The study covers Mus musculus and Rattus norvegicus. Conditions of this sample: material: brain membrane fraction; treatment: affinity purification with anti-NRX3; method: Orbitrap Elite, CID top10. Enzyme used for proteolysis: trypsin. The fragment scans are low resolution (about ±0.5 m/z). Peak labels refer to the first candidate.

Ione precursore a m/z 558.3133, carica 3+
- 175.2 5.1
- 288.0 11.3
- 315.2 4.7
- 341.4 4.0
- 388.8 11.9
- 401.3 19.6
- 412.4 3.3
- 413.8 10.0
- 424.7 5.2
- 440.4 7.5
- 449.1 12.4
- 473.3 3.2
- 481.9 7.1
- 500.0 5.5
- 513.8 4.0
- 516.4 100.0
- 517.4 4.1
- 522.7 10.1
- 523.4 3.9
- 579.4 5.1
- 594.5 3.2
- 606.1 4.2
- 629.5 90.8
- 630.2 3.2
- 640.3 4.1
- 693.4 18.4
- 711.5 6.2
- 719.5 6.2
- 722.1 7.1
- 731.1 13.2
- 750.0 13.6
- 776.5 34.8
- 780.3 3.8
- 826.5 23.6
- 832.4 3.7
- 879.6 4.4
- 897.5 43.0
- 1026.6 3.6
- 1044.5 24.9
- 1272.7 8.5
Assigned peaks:
y1: 175.2
y5++: 315.2
b3: 341.4
y6++: 388.8
y3: 401.3
a4: 412.4
b8++: 413.8
b9++: 449.1
y8++: 481.9
b10-H2O++: 513.8
y4: 516.4
b10++: 522.7
b11++: 579.4
y5: 629.5
b6: 640.3
b13++ or b7-H2O: 693.4
b7: 711.5
y13-H2O++: 722.1
y13++: 731.1
b14++: 750.0
y6: 776.5
b8: 826.5
b9-H2O: 879.6
b9: 897.5
b10-H2O: 1026.6
b10: 1044.5
b12: 1272.7
Call: IVQVT[Formyl]AADAFLDLIR - 85%
Mass error: -0.9 ppm
Neutral mass: 1671.918 Da
Residues the ladder does not order: I1-V2, V4-A6